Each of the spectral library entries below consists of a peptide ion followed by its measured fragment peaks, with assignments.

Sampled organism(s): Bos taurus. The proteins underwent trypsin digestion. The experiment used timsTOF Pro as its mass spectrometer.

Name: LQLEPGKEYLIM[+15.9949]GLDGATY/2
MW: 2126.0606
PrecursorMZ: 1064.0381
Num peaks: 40
242.150 29 b2
245.170 16
283.132 26 y2
355.235 19 b3
355.247 15
456.277 13
456.289 16
484.273 93 b4
485.269 13
485.283 11
509.200 11
526.216 14 y5
696.319 64 y7
745.410 18
801.928 24
822.903 46
843.353 47 y8
844.371 14
858.942 27 b15^2
886.934 20 y16^2
888.460 22
914.477 12 b17-17^2
922.978 100 b17^2
943.978 13
944.469 22
944.504 22
951.983 12
956.431 11 y9
957.449 12
960.502 13
964.491 13 b18-18^2
964.993 30 b18-17^2
973.503 85 b18^2
1032.071 15
1046.506 15
1055.032 41 precursor-18^2
1055.536 68 precursor-17^2
1062.388 13
1171.643 19 b10
1285.698 14
Assignment confidence: secure

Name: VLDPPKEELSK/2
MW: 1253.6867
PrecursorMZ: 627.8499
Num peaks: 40
234.148 3 y2
294.145 2
328.185 8 b3
347.231 4 y3
400.214 2
415.741 4 y7^2
452.250 4 int(PPKE)
456.240 4
464.245 3
464.261 100 y8^2
464.708 2
476.288 2
486.252 2
490.256 3
512.778 2 y9-18^2
513.262 4 y9-17^2
521.777 36 y9^2
526.764 2
555.271 2
555.330 5
569.323 5
578.315 10 y10^2
578.338 3
605.325 3 y5
618.837 2 precursor-18^2
634.295 2
684.363 2
694.376 4 int(PPKEEL)
781.408 5
799.406 3
809.417 4
830.461 13 y7
909.482 3
910.559 3
927.482 4
927.515 43 y8
1021.529 3
1042.516 3
1042.542 20 y9
1044.538 2
Assignment confidence: secure